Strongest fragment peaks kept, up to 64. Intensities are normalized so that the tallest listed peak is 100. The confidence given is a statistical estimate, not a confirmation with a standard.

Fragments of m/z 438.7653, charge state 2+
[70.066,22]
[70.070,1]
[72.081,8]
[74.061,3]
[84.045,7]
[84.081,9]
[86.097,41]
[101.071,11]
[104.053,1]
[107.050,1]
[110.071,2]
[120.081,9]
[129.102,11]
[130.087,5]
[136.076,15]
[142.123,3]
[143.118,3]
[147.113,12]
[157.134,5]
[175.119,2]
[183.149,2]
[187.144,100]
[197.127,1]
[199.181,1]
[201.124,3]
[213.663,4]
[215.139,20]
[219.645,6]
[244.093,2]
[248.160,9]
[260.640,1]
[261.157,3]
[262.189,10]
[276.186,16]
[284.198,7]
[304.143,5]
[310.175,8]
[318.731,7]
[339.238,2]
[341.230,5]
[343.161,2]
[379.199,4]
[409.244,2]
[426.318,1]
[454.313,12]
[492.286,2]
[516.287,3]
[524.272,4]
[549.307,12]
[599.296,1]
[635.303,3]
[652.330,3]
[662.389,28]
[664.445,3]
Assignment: TILGLMTK - almost certain, 99%
Elemental formula: C39H73N9O11S
Monoisotopic mass: 875.5150 Da
Share of listed intensity explained: 57%
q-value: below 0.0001
From protein: ATP-citrate synthase (100119651, A0A7M7H182)
Protein's organism: Nasonia vitripennis
Observed mass: 875.516 Da
Stretches of unproven order: T1-I2
Identified fragments:
* 187.144 = a(2)
* 86.097 = immonium L/I
* 662.389 = y(6)
* 215.139 = b(2)
* 147.113 = y(1)
* 549.307 = y(5)
* 129.102 = y(1)-H2O
* 248.160 = y(2)
* 84.081 = immonium K-NH3
* 284.198 = ILG internal
* 130.087 = y(1)-NH3
* 379.199 = y(3)
* 74.061 = a(1)
* 492.286 = y(4)
* 104.053 = immonium M
* 197.127 = b(2)-H2O
Apparently also in the isolation window: ALRLPLQDVYK (3+), giving y(2) 310.175, b(3) 341.230, y(3) 409.244, b(4) 454.313, y(4) 524.272, y(5) 652.330, b(6) 664.445

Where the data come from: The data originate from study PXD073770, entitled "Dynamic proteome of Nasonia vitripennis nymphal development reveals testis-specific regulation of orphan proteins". Sample organism: Nasonia vitripennis. Protein cleavage by trypsin. Measured on Q Exactive HF.